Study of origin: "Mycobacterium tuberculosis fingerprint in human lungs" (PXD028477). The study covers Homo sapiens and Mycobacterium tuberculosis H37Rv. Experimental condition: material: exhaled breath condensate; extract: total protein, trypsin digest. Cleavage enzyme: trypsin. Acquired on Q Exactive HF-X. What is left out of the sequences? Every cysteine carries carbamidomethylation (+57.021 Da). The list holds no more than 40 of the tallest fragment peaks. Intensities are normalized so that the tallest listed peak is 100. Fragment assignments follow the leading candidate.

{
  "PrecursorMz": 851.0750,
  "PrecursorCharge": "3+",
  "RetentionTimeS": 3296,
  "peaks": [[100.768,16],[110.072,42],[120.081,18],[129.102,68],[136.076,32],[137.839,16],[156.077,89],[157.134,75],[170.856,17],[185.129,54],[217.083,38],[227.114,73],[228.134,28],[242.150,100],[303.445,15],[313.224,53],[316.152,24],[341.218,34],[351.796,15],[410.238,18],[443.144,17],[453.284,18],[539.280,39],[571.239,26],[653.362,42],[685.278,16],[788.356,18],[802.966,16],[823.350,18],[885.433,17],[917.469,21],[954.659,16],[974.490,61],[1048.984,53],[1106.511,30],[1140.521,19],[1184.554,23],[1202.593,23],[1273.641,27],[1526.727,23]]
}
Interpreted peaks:
* 156.08 = y1 +H
* 227.11 = y2 +A
* 453.28 = y4 +LI
* 653.36 = y6 +AE
* 1526.73 = y15
* 885.43 = y17^2 +DK
* 1048.98 = y20^2 +PDD
* 185.13 = b2 +AL
* 242.15 = b3 +G
* 341.22 = b4 +V
* 1106.51 = b22^2
* 157.13 = a2
* 313.22 = a4
* 443.14 = internal-PDDD
* 571.24 = internal-PDDDK
* 110.07 = imm H
Best match: ALGVNPDDDKPSGSSDETLAELIAH
Confidence: fairly high
Precursor mass error: -2.1 ppm
Bonds covered: 11 of 24
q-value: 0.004
Protein's organism: Mycobacterium tuberculosis
Termini: one end was not made by the enzyme
Residues the ladder does not order: A1-L2, P6-D8, D9-K10, P11-L19, A20-E21